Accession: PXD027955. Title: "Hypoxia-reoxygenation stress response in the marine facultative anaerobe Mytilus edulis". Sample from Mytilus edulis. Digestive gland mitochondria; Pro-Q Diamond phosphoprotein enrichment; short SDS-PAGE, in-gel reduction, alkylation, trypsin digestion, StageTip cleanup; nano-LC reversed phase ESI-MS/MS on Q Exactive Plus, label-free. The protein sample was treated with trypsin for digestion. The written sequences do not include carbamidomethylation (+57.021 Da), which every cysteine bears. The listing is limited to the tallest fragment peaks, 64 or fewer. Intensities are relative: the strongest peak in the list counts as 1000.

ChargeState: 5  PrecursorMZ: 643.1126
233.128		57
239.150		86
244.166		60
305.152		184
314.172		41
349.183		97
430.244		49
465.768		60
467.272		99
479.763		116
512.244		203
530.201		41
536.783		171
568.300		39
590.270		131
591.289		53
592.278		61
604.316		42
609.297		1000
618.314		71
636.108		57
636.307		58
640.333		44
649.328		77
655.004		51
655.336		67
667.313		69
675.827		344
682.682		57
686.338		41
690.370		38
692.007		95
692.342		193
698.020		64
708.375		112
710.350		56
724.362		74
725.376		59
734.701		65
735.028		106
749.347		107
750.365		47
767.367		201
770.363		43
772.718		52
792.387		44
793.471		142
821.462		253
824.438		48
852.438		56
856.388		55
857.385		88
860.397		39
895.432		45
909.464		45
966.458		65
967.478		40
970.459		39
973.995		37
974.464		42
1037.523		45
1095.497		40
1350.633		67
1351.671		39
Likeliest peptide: VRPNPGSIHNYDPVRDQQQN[+0.9840]QGTPYSSR
P(correct): 35%
Other candidates: VRPNPGSIHNYDPVRDQQQNQGTPYSSR picked at isotope +1, probability 25%; VRPNPGSIHNYDPVRDQQQ[+0.9840]NQGTPYSSR, probability 15%
Precursor neutral mass: 3210.527 Da
Peak assignments for the first candidate: 349.183 = y(3) | 512.244 = y(4) | 609.297 = y(5) | 305.152 = y(5)²⁺ | 710.350 = y(6) | 767.367 = y(7) | 895.432 = y(8) | 467.272 = b(4) | 708.375 = b(7) | 821.462 = b(8) | 479.763 = b(9)²⁺ | 536.783 = b(10)²⁺ | 618.314 = b(11)²⁺ | 1350.633 = b(12) | 675.827 = b(12)²⁺ | 724.362 = b(13)²⁺ | 568.300 = b(15)³⁺ | 909.464 = b(16)²⁺ | 649.328 = b(17)³⁺ | 1037.523 = b(18)²⁺ | 692.007 = b(18)³⁺ | 734.701 = b(19)³⁺ | 591.289 = y(5)-H2O | 592.278 = y(5)-NH3 | 692.342 = y(6)-H2O | 749.347 = y(7)-H2O | 239.150 = b(2)-NH3 | 604.316 = b(6)-NH3 | 690.370 = b(7)-H2O | 667.313 = b(12)-NH3²⁺ | 793.471 = a(8) | 530.201 = internal HNYD